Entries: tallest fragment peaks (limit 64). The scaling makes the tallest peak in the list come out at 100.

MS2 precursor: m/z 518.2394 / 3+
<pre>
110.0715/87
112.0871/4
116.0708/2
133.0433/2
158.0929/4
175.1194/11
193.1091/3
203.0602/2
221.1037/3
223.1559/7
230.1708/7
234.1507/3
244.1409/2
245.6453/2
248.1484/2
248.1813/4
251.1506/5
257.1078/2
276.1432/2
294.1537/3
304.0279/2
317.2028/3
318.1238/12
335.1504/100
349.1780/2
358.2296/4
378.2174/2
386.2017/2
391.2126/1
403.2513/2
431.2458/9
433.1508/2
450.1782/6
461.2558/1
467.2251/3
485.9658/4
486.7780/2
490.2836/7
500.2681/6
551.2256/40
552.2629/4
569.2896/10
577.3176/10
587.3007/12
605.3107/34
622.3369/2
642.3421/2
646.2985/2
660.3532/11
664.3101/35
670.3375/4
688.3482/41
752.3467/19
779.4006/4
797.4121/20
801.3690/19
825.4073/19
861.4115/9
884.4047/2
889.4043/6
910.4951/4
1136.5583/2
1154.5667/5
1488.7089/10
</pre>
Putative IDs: {"(tmt)-SNSSM(ox)HITDC(cam)R": 0.99}
Mass error: -0.6 ppm
From protein: Ribonuclease pancreatic (RNASE1, P07998)
Location: 103-113
Species: Homo sapiens
Measured neutral mass: 1551.696 Da
Stretches of unproven order: none
Peak annotations: imm H = 110.0715, imm R-NH3 = 112.0871, imm C(cam) = 133.0433, y1-NH3 = 158.0929, y1 = 175.1194, internal-HI-CO = 223.1559, cleaved tag = 230.1708, internal-HI = 251.1506, b1 = 317.2028, y2-NH3 = 318.1238, y2 = 335.1504, a2 = 403.2513, b2 = 431.2458, y3-NH3 = 433.1508, y3 = 450.1782, internal-HITD = 467.2251, a3 = 490.2836, b3-H2O = 500.2681, y4 = 551.2256, a4 = 577.3176, b4-H2O = 587.3007, b4 = 605.3107, y5-H2O = 646.2985, y5 = 664.3101, b5-CH4SO = 688.3482, b5 = 752.3467, y6 = 801.3690, b6-CH4SO = 825.4073, a6 = 861.4115, y7-CH4SO = 884.4047, b6 = 889.4043, b9-CH4SO = 1154.5667

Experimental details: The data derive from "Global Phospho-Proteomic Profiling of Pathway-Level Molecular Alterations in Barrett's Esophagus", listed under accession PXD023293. This sample is of Homo sapiens origin. Sample conditions: material: esophageal biopsy; multiplexed: Barrett's esophagus, paired adjacent normal and non-Barrett's control biopsies. The digestion used trypsin. MS/MS acquired on Q Exactive HF-X. The software merged each recognised isotope cluster into one peak at charge 1.